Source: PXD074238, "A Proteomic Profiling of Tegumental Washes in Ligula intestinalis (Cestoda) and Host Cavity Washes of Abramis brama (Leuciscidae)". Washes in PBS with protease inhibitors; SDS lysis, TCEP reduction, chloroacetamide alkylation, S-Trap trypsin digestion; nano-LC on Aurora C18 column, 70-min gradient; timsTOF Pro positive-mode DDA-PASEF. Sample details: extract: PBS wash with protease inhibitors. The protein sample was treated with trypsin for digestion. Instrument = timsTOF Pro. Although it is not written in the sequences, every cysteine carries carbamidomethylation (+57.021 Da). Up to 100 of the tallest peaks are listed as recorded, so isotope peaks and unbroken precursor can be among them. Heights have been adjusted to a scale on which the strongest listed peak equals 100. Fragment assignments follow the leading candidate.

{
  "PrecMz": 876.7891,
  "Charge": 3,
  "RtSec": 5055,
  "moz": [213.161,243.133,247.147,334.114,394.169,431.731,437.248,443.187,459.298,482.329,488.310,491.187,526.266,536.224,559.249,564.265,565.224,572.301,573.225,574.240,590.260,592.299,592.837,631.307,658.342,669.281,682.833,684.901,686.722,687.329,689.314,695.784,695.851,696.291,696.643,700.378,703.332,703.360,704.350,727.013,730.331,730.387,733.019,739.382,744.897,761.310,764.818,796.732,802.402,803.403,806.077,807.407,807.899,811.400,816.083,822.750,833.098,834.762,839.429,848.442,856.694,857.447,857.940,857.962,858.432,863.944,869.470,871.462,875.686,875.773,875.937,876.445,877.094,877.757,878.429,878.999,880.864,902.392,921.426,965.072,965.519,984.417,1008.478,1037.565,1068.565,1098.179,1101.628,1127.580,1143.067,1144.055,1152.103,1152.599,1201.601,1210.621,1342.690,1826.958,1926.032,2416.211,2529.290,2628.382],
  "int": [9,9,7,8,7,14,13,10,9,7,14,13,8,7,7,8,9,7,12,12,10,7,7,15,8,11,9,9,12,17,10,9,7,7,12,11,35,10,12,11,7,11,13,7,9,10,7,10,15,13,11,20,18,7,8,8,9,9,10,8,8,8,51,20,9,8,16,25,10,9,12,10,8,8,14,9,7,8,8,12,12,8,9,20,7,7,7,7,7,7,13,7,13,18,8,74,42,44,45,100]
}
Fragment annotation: none
Possible peptides: unknown